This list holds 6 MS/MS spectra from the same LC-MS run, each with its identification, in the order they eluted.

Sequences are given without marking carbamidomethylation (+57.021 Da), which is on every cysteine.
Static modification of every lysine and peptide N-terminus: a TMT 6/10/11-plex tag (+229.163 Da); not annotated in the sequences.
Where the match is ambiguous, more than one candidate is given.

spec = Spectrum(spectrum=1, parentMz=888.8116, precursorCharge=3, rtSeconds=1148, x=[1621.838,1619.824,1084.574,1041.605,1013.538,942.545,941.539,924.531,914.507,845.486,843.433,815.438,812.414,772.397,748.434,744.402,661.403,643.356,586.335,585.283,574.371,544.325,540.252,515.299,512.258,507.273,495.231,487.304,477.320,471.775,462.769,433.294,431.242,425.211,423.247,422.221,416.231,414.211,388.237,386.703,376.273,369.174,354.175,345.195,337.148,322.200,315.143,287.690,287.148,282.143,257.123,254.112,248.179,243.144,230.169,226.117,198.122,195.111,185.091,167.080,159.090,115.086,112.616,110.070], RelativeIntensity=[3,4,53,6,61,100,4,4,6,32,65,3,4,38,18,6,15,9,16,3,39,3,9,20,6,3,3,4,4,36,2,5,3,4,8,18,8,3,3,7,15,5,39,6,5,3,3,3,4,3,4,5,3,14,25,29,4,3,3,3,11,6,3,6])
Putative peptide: DAVAGEAVAAPQQWVPPSSPTK
How sure: 99%
Modifications: only the fixed ones
Precursor error: -7.3 ppm
Matched peaks:
- Imm-W, 159.090
- internal-PS-18, 167.080
- internal-PS, 185.091
- internal-PP, 195.111
- internal-PQ-28, 198.122
- internal-PQ, 226.117
- intact tag, 230.169
- internal-QQ, 257.123
- internal-PPS, 282.143
- internal-QW-28, 287.148
- y3(2+), 287.690
- internal-QW, 315.143
- y4-18(2+), 322.200
- b1, 345.195
- internal-PQQ, 354.175
- internal-PPSS, 369.174
- y1, 376.273
- a2, 388.237
- internal-QWV, 414.211
- b2, 416.231
- y6(2+), 423.247
- internal-APQQ, 425.211
- y7-18(2+), 462.769
- y7(2+), 471.775
- y2, 477.320
- a3, 487.304
- b3, 515.299
- internal-PQQW, 540.252
- y3, 574.371
- b4, 586.335
- b5, 643.356
- y4, 661.403
- a6, 744.402
- y5, 748.434
- b6, 772.397
- a7, 815.438
- b7, 843.433
- y6, 845.486
- y7-18, 924.531
- y7, 942.545
- b9, 1013.538
- y8, 1041.605
- b10, 1084.574

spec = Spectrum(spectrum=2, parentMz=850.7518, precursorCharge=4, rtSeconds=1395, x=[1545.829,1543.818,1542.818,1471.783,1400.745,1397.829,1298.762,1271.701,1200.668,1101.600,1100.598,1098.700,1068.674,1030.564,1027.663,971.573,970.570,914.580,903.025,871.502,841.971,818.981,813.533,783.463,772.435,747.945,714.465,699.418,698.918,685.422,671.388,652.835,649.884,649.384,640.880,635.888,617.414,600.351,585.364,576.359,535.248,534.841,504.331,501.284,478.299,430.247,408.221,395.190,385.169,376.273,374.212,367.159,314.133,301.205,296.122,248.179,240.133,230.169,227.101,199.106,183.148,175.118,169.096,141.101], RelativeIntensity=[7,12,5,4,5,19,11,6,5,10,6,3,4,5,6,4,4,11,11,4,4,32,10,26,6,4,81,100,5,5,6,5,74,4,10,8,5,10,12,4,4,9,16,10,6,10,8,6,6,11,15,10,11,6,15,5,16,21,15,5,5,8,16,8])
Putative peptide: KEPAALTEVPAAPAPESALAITVPIQK
How sure: 99%
Modifications: only the fixed ones
Precursor error: -6.4 ppm
Matched peaks:
- internal-PA-28, 141.101
- internal-PA, 169.096
- internal-EP-28, 199.106
- internal-EP, 227.101
- intact tag, 230.169
- internal-PAA, 240.133
- internal-PES-18, 296.122
- internal-PES, 314.133
- y1, 376.273
- internal-APES, 385.169
- internal-PAPE, 395.190
- internal-PAAPA, 408.221
- b5(2+), 478.299
- y2, 504.331
- b6(2+), 534.841
- b7-18(2+), 576.359
- b7(2+), 585.364
- y3, 617.414
- b8-18(2+), 640.880
- b8(2+), 649.884
- b9(2+), 699.418
- y4, 714.465
- b10(2+), 747.945
- b11(2+), 783.463
- b12(2+), 818.981
- b14(2+), 903.025
- y6, 914.580
- y7, 1027.663
- b6, 1068.674
- y8, 1098.700
- b8, 1298.762
- b9, 1397.829

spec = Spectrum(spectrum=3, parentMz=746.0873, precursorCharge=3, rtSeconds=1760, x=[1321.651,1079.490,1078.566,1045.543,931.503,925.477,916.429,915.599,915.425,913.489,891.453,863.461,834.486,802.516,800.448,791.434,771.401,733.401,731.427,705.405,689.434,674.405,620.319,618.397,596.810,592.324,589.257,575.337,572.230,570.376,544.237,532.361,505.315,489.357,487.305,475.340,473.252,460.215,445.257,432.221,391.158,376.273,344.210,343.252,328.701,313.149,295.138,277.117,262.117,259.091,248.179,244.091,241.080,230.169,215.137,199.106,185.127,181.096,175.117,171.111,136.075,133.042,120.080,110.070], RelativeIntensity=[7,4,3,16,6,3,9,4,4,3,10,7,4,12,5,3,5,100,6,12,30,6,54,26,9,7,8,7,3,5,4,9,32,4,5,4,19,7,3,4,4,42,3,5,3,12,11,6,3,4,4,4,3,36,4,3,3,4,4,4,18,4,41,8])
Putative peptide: NEFIPTNFEILALEK
How sure: 99%
Modifications: only the fixed ones
Precursor error: -7.0 ppm
Matched peaks:
- Imm-F, 120.080
- internal-PT-28, 171.111
- internal-PT-18, 181.096
- internal-LA, 185.127
- internal-PT, 199.106
- intact tag, 230.169
- internal-NF, 262.117
- internal-EF, 277.117
- internal-PTN-18, 295.138
- internal-PTN, 313.149
- b1, 344.210
- y1, 376.273
- internal-NFE, 391.158
- a2, 445.257
- internal-PTNF, 460.215
- b2, 473.252
- y2-18, 487.305
- y2, 505.315
- internal-PTNFE, 589.257
- a3, 592.324
- y3, 618.397
- b3, 620.319
- y4, 689.434
- a4, 705.405
- b4, 733.401
- y5, 802.516
- b6-18, 913.489
- y6, 915.599
- b6, 931.503
- b7, 1045.543
- b9, 1321.651

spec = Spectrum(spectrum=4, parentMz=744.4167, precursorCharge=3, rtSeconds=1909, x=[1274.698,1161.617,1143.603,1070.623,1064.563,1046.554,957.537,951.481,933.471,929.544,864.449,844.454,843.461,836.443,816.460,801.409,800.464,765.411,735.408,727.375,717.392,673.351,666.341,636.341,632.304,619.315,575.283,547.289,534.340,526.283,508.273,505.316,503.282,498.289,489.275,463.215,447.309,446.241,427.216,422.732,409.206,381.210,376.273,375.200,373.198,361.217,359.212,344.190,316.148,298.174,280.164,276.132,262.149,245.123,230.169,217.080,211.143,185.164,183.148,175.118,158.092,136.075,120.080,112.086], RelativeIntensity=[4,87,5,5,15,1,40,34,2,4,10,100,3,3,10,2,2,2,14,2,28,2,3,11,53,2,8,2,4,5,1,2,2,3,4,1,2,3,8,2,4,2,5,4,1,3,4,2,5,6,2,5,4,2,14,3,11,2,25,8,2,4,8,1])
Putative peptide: ESEGIVLIPLSEVFQVSR
How sure: 99%
Modifications: only the fixed ones
Precursor error: -5.8 ppm
Matched peaks:
- Imm-R-17, 112.086
- Imm-F, 120.080
- y1-17, 158.092
- y1, 175.118
- internal-IP-28, 183.148
- internal-IP, 211.143
- internal-SE, 217.080
- intact tag, 230.169
- y2-17, 245.123
- y2, 262.149
- internal-FQ, 276.132
- internal-PLS-18, 280.164
- internal-PLS, 298.174
- internal-SEV, 316.148
- y3-17, 344.190
- b1, 359.212
- y3, 361.217
- internal-VFQ, 375.200
- internal-PLSE, 427.216
- b2, 446.241
- internal-SEVF, 463.215
- y4, 489.275
- internal-PLSEV, 526.283
- a3, 547.289
- b3, 575.283
- y5-17, 619.315
- b4, 632.304
- y5, 636.341
- internal-PLSEVF, 673.351
- y6-18, 717.392
- b5-18, 727.375
- y6, 735.408
- y14(2+), 800.464
- a6, 816.460
- b6, 844.454
- y7, 864.449
- a7, 929.544
- y8-18, 933.471
- y8, 951.481
- b7, 957.537
- y9-18, 1046.554
- y9, 1064.563
- b8, 1070.623
- y10-18, 1143.603
- y10, 1161.617
- y11, 1274.698

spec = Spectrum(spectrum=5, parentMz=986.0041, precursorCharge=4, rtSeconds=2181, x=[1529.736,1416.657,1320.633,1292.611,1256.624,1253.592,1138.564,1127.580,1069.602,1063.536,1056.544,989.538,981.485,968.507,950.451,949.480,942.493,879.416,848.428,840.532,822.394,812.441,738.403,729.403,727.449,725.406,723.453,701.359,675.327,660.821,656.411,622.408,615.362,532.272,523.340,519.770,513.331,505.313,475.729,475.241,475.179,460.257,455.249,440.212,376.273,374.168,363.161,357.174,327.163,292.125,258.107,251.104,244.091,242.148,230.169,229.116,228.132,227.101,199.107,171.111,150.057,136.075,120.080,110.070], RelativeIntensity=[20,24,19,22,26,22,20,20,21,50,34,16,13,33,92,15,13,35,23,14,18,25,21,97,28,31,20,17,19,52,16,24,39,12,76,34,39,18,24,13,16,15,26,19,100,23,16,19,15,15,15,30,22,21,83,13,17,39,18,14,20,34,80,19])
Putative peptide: ECVGFGALQEVAVGLVQPASAVLYDYYSPDHK
How sure: 90%
Modifications: only the fixed ones
Precursor error: -6.3 ppm
Matched peaks:
- Imm-H, 110.070
- Imm-F, 120.080
- Imm-Y, 136.075
- internal-AVG, 228.132
- intact tag, 230.169
- internal-GAL, 242.148
- internal-PASA, 327.163
- internal-QEV, 357.174
- y1, 376.273
- y2, 513.331
- b4, 675.327
- y4, 725.406
- y5, 812.441
- b5, 822.394
- b6, 879.416
- b7, 950.451
- b8, 1063.536
- y7, 1138.564
- y8, 1253.592
- b10, 1320.633
- y9, 1416.657
- y10, 1529.736

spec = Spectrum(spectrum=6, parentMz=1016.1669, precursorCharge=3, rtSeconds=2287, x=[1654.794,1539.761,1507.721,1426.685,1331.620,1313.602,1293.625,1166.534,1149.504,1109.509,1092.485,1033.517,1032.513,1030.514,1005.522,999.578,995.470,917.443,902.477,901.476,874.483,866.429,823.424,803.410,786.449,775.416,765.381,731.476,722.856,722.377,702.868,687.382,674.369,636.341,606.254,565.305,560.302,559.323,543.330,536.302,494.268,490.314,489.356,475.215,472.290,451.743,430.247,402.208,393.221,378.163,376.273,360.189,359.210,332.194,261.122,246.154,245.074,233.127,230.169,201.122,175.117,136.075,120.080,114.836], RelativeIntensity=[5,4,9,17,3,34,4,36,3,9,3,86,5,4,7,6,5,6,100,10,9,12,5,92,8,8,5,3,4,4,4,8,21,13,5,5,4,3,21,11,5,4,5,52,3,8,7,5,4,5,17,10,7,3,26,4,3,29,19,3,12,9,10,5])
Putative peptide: EALMEVMPYVDILFGNETEAATFAR
How sure: 99%
Modifications: only the fixed ones
Precursor error: -7.9 ppm
Matched peaks:
- Imm-F, 120.080
- Imm-Y, 136.075
- y1, 175.117
- intact tag, 230.169
- internal-PY-28, 233.127
- y2, 246.154
- internal-PY, 261.122
- b1, 359.210
- internal-PYV, 360.189
- internal-YVD, 378.163
- y3, 393.221
- b2, 430.247
- internal-PYVD, 475.215
- y4, 494.268
- b3, 543.330
- y5, 565.305
- y6, 636.341
- b4, 674.369
- y7, 765.381
- a5, 775.416
- b5, 803.410
- y8, 866.429
- a6, 874.483
- b6, 902.477
- y9, 995.470
- a7, 1005.522
- b7, 1033.517
- y10-17, 1092.485
- y10, 1109.509
- y11-17, 1149.504
- y11, 1166.534
- b9, 1293.625
- y12, 1313.602
- y13, 1426.685
- b11, 1507.721
- y14, 1539.761
- y15, 1654.794

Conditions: They suggest casein labelled with tandem mass tags (TMT) and measured in four runs, possibly as a method or standard test. The proteins had been digested by trypsin. Fragmentation type: HCD.